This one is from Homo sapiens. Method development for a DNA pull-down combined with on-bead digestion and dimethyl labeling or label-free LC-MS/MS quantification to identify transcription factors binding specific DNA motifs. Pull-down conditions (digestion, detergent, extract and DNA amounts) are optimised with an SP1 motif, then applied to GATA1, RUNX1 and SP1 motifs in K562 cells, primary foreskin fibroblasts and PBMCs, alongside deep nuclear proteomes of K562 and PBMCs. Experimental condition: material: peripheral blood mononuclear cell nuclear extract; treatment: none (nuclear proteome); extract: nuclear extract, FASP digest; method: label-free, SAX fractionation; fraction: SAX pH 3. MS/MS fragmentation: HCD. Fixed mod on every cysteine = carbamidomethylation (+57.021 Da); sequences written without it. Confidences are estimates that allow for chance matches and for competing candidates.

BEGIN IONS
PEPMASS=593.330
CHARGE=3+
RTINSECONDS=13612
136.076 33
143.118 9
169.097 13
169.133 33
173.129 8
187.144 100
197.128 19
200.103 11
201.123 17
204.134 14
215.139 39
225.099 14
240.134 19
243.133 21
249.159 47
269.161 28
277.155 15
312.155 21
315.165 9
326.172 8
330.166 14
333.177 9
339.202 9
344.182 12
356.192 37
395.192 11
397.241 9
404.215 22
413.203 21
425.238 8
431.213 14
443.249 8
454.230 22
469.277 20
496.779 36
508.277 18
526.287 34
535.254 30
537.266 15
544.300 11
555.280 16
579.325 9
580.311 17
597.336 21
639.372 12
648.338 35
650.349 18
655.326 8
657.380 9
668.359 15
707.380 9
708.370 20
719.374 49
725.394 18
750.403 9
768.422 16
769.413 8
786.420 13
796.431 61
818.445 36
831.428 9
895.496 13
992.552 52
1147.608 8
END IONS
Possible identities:
  TIESILEPVAQQISHL (prob. 0.99)
Modified residues: none
Matched intensity: 57%
Bonds covered: 13 of 15
Organism: Homo sapiens
Precursor neutral mass: 1776.968 Da
Labelled peaks: 269.161 y2+ | 356.192 y3+ | 469.277 y4+ | 597.336 y5+ | 725.394 y6+ | 796.431 y7+ | 895.496 y8+ | 992.552 y9+ | 496.779 y9++ | 215.139 b2+ | 344.182 b3+ | 431.213 b4+ | 544.300 b5+ | 657.380 b6+ | 786.420 b7+ | 579.325 y5-H2O+ | 580.311 y5-NH3+ | 707.380 y6-H2O+ | 708.370 y6-NH3+ | 197.128 b2-H2O+ | 326.172 b3-H2O+ | 413.203 b4-H2O+ | 526.287 b5-H2O+ | 639.372 b6-H2O+ | 187.144 a2+ | 173.129 internal-SI-CO | 200.103 internal-AQ | 201.123 internal-SI | 225.099 internal-SH | 243.133 internal-IE | 312.155 internal-IES-H2O | 330.166 internal-IES | 443.249 internal-IESI